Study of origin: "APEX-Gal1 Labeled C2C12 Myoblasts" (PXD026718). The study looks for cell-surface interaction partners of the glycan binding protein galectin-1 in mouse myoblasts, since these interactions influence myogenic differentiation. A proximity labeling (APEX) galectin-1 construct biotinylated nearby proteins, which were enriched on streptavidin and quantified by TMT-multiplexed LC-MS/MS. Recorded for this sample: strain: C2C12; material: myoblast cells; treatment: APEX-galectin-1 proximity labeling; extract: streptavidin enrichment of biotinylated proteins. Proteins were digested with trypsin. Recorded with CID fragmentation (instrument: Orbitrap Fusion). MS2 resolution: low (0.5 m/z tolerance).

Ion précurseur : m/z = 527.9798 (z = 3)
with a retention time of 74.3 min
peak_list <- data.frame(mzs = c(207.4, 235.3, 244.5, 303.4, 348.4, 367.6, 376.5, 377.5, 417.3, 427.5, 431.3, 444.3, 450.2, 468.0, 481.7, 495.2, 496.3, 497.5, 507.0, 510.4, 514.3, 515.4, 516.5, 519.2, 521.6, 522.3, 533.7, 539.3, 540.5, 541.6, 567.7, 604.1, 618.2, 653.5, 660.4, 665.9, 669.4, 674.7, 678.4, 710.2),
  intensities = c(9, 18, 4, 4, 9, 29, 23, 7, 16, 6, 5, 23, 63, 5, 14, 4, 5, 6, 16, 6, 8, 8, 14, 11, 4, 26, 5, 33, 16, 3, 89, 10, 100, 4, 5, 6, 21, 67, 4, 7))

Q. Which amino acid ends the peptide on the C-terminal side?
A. K = lysine.

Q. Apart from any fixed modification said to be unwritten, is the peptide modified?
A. Yes. What should be reported: a TMT 6/10/11-plex tag on K9 and a TMT 6/10/11-plex tag on K10.

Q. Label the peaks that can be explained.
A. 376.5: y(1) +K(tmt), 367.6: y(2)++ +K(tmt), 417.3: y(3)++ +V, 481.7: y(4)++ +E, 539.3: y(5)++ +D, 567.7: y(6)++ +G, 618.2: y(7)++ +T, 674.7: y(8)++ +L, 450.2: y(8)+++, 710.2: y(9)++ +A, 235.3: b(2) +YA, 348.4: b(3) +L, 604.1: b(9)++, 431.3: b(4)-H2O, 207.4: a(2), 522.3: precursor-H2O+++, 377.5: y(1) M+1

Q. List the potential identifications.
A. YALTGDEVK(tmt)K(tmt)
Reliability: almost certain

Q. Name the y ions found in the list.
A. y1, y2, y3, y4, y5, y6, y7, y8 and y9.

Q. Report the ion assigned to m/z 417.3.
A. m/z 417.3 is identified as y(3)++, representing the last 3 residues (VKK), charge 2+.